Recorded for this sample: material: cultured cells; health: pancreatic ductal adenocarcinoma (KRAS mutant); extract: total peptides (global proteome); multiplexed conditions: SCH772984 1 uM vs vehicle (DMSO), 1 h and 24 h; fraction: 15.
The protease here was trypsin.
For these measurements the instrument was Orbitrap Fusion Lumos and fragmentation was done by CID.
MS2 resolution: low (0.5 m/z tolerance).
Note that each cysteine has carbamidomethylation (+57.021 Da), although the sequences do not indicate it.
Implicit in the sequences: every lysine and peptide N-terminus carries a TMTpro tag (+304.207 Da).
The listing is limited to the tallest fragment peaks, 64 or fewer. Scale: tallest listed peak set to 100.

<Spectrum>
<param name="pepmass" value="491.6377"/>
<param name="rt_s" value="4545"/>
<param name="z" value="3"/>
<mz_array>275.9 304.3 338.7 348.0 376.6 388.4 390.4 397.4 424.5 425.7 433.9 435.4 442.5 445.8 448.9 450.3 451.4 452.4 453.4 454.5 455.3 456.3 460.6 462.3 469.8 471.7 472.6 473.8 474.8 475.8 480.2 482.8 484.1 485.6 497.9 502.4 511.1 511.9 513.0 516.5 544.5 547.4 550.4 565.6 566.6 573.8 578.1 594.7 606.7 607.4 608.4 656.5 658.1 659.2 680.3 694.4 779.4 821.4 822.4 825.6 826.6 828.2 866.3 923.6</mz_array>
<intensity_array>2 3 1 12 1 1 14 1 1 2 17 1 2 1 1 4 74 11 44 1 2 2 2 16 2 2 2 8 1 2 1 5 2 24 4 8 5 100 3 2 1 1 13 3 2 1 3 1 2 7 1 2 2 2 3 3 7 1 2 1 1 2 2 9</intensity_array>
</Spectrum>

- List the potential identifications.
  - DIFVSGVK (prob. 95%)

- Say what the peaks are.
  275.9 → y2++
304.3 → y3++
348.0 → y4++
390.4 → b4++
433.9 → b5++
451.4 → y1+
452.4 → y1+ iso1
453.4 → b6-H2O++
485.6 → p-H2O+++
511.9 → b7++
550.4 → y2+
607.4 → y3+
608.4 → y3+ iso1
680.3 → b3+
694.4 → y4+
779.4 → b4+
923.6 → b6+

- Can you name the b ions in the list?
  b3, b4, b5, b6 and b7.

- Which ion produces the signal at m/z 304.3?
  The ion y3++ gives the peak at m/z 304.3; it corresponds to the last 3 residues (GVK), charge 2+.